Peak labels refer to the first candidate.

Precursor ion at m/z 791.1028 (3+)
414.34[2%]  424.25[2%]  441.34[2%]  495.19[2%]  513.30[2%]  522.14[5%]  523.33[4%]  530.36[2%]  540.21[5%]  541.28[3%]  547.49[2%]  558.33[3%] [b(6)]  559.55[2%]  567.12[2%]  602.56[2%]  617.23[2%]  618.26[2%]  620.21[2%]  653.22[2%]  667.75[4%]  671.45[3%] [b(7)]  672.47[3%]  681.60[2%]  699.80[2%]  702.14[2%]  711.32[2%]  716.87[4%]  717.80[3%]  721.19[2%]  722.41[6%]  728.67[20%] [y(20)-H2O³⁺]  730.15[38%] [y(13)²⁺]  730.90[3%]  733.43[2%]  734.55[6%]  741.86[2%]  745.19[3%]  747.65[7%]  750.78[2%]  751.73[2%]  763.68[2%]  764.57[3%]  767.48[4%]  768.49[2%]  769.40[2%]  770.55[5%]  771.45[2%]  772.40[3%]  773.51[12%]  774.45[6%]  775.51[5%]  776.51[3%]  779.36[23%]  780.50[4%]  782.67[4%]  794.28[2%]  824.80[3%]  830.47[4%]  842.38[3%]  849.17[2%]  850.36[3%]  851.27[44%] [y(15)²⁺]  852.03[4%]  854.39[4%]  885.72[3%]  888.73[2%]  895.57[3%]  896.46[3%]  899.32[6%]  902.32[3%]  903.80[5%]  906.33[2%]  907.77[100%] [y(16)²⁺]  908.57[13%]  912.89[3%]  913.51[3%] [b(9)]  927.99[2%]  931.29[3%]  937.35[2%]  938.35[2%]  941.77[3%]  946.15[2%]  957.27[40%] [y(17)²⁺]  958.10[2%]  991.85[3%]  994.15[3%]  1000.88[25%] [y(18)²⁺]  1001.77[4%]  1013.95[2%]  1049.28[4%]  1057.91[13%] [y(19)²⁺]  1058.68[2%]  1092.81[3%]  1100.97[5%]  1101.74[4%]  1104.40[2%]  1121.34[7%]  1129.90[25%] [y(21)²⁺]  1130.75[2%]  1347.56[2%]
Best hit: LGSNSVLNQPQTTKEQVISSLK, probability 0.50 or IGSNSVLNQPQTTKEQVISSLK, probability 0.50
Mass alone cannot separate the I and L versions.

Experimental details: Species in the dataset: Mesomycoplasma hyopneumoniae J and Mesomycoplasma hyopneumoniae 7448. Sample conditions: strain: 7448; treatment: control (no stress). The enzyme used for digestion was trypsin. The spectra come from LTQ Orbitrap Elite, and fragmentation was by CID. The fragment scans are low resolution (about ±0.5 m/z).